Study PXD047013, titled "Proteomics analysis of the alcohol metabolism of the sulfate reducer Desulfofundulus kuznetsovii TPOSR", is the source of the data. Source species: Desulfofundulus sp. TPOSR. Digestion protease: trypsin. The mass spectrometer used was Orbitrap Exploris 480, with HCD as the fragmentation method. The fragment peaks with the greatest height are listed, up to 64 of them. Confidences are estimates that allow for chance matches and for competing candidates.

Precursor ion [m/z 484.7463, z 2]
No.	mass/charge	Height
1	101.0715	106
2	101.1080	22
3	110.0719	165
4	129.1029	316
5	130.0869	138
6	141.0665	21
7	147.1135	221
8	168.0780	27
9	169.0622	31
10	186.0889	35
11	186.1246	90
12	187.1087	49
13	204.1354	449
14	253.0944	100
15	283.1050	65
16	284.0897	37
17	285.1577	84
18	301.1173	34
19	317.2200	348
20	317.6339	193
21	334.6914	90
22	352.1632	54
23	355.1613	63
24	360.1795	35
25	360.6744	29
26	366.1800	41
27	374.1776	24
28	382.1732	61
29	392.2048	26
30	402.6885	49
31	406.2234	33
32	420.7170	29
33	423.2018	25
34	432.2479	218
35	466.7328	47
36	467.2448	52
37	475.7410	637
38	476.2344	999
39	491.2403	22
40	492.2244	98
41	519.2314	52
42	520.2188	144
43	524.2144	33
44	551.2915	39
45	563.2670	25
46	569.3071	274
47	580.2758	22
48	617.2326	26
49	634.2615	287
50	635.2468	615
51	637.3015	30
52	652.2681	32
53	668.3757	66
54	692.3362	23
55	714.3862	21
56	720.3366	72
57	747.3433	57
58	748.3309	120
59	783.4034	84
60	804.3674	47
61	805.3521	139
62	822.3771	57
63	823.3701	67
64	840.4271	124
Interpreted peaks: a1 101.0715, imm. K 101.1080, imm. H 110.0719, y1-H2O 129.1029, y1-NH3 130.0869, y1 147.1135, b2-H2O 168.0780, b2-NH3 169.0622, b2 186.0889, y2-H2O 186.1246, y2-NH3 187.1087, y2 204.1354, int. HD 253.0944, b3-H2O 283.1050, b3-NH3 284.0897, y5++ 285.1577, b3 301.1173, y3 317.2200, b6-H2O++ 317.6339, y6++ 334.6914, int. DVH 352.1632, int. HDI 366.1800, b7-H2O++ 374.1776, b4-H2O 382.1732, y7++ 392.2048, b8-H2O++ 402.6885, y8++ 420.7170, int. HDIG 423.2018, y4 432.2479, precursor-H2O++ 475.7410, precursor-NH3++ 476.2344, b5-H2O 519.2314, b5-NH3 520.2188, y5-H2O 551.2915, y5 569.3071, b6-H2O 634.2615, b6-NH3 635.2468, b6 652.2681, y6 668.3757, b7-H2O 747.3433, b7-NH3 748.3309, y7 783.4034, b8-H2O 804.3674, b8-NH3 805.3521, b8 822.3771, y8 840.4271
Suggested sequence: QGDVHDIGK (confidence 0.99)
Calculated monoisotopic mass: 967.4723 Da
Cleavages seen: 8 of 8
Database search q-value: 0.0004
Termini: one end was not made by the enzyme
Residues the ladder does not order: none